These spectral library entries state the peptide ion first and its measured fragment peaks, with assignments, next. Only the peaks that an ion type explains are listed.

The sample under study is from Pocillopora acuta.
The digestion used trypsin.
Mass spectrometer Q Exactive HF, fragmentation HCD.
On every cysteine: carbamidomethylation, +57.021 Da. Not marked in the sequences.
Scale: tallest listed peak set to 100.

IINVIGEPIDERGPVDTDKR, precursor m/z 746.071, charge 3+
175.119(24) y1,
186.124(23) int NV-CO,
199.180(47) a2,
200.139(11) int IN-CO,
214.119(15) int NV,
227.175(26) b2,
228.135(13) int IN,
303.214(97) y2,
312.155(6) int PVD,
327.203(17) int INV,
341.218(61) b3,
412.292(16) a4,
440.285(39) b4,
519.289(19) y4,
586.805(31) y10^2,
749.388(38) y13^2,
804.900(8) y14-H2O^2,
813.910(9) y14^2,
833.416(5) y15-H2O^2,
833.910(7) y15-NH3^2,
842.419(100) y15^2,
887.465(6) y8,
889.955(6) y16-H2O^2,
890.455(9) y16-NH3^2,
898.961(91) y16^2,
948.497(23) y17^2,
997.005(11) y18-NH3^2,
1005.517(67) y18^2
Match probability: 0.99

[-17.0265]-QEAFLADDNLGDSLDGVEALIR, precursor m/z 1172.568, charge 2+
171.113(8) int LG,
175.119(31) y1,
228.134(9) int NL,
288.203(20) y2,
312.119(19) b3,
401.286(18) y3,
431.193(43) a4,
458.189(13) int DDNL,
459.188(90) b4,
472.324(24) y4,
572.273(47) b5,
601.369(43) y5,
643.307(25) b6,
757.458(59) y7,
872.490(30) y8,
985.581(15) y9,
1072.602(43) y10,
1100.488(36) b10,
1187.634(20) y11,
1226.640(11) y12-H2O,
1244.650(100) y12,
1357.739(25) y13,
1471.777(18) y14,
1586.795(21) y15,
1684.818(13) y16-NH3,
1701.835(41) y16,
1755.828(8) y17-NH3,
1772.874(30) y17
Match probability: 0.99

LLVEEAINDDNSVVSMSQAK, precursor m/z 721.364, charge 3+
199.180(46) a2,
200.139(45) y2-H2O,
201.123(18) y2-NH3,
218.151(11) y2,
227.175(41) b2,
433.238(22) y4,
564.282(19) y5,
651.312(75) y6,
655.365(25) b6,
750.381(100) y7,
768.453(11) b7,
849.455(21) y8,
936.473(14) y9,
1050.510(10) y10,
1112.550(10) b10
Match probability: 0.90

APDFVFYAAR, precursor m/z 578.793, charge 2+
120.081(74) imm F,
136.076(39) imm Y,
141.102(44) a2,
169.097(22) b2,
175.119(33) y1,
284.124(35) b3,
317.192(10) y3,
360.155(35) int PDF,
403.198(19) a4,
431.189(6) b4,
459.223(10) int PDFV,
480.257(32) y4,
543.273(14) y9^2,
627.325(100) y5,
726.394(62) y6,
873.461(52) y7,
988.488(62) y8
Match probability: 0.99

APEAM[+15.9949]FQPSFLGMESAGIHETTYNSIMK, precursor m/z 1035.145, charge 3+
227.102(21) int PE,
276.134(12) int FQ,
278.153(32) y2,
298.140(66) b3,
314.150(9) int PSF-H2O,
332.161(14) int PSF,
369.175(32) b4,
423.169(8) int M[+15.9949]FQ,
445.176(15) int PEAM[+15.9949],
452.213(9) b5-CH4SO,
478.274(10) y4,
516.210(24) b5,
599.279(9) b6-CH4SO,
612.290(21) y10^2,
635.285(13) a6,
663.282(19) b6,
720.299(13) int PEAM[+15.9949]FQ,
727.340(24) b7-CH4SO,
755.375(11) y6,
763.348(11) a7,
791.338(44) b7,
856.422(12) y7,
934.929(16) y17^2,
957.468(28) y8,
991.474(13) y18^2,
1011.468(9) y27^3,
1086.514(29) y9,
1122.492(10) b10,
1157.055(100) y21^2,
1212.074(11) y22-H2O^2,
1212.572(22) y22-NH3^2,
1223.571(54) y10,
1292.603(8) b12,
1294.613(14) y23^2,
1336.645(12) y11,
1393.678(29) y12,
1464.716(14) y13,
1551.749(25) y14,
1680.787(15) y15,
1868.867(21) y17
Match probability: 0.99